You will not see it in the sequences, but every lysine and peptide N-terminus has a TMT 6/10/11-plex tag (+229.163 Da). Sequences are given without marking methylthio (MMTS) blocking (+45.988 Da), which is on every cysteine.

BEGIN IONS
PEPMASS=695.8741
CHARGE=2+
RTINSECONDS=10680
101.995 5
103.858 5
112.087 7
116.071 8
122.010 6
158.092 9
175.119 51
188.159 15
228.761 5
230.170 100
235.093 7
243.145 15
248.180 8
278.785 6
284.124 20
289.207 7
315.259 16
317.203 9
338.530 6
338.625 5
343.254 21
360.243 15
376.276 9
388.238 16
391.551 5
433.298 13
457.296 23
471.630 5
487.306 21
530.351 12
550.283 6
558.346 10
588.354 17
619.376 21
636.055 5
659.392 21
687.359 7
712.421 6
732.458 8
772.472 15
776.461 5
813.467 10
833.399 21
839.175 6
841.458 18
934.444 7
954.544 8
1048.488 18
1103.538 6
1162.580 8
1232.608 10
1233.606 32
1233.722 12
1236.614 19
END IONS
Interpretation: LNTPGELCIR 0.99
Modifications: only the fixed ones
Error: +1.8 ppm
Matched intensity: 50%
Backbone bonds with an ion: 8 of 9
Taxon: Oryctolagus cuniculus
Measured neutral mass: 1389.734 Da
Residues whose order the peaks leave open: P4-G5
Interpreted peaks: 112.087 [imm R-NH3], 158.092 [y1-NH3+], 175.119 [y1+], 230.170 [intact tag], 284.124 [internal PGE], 315.259 [a1+], 343.254 [b1+], 457.296 [b2+], 530.351 [a3+], 550.283 [y4+], 558.346 [b3+], 687.359 [prec-NH3++], 712.421 [b5+], 813.467 [a6+], 833.399 [y7+], 841.458 [b6+], 934.444 [y8+], 954.544 [b7+], 1048.488 [y9+], 1103.538 [b8+]

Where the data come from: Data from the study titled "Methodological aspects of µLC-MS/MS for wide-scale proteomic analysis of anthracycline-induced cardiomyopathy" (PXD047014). Species: Oryctolagus cuniculus. LV myocardium lysed in SDC/urea, TCEP/MMTS, acetone precipitation, Lys-C/trypsin digestion, TMT 10-plex labelling and pooling, high-pH reversed-phase fractionation, microflow (HALO C18, 1 mm) or nanoflow LC on Q Exactive Plus, positive mode MS2. The sample: strain: New Zealand White; material: left ventricular myocardium; tmt channels: daunorubicin-treated and saline control, 3 animals each. For digestion, trypsin was used. Acquired with HCD fragmentation.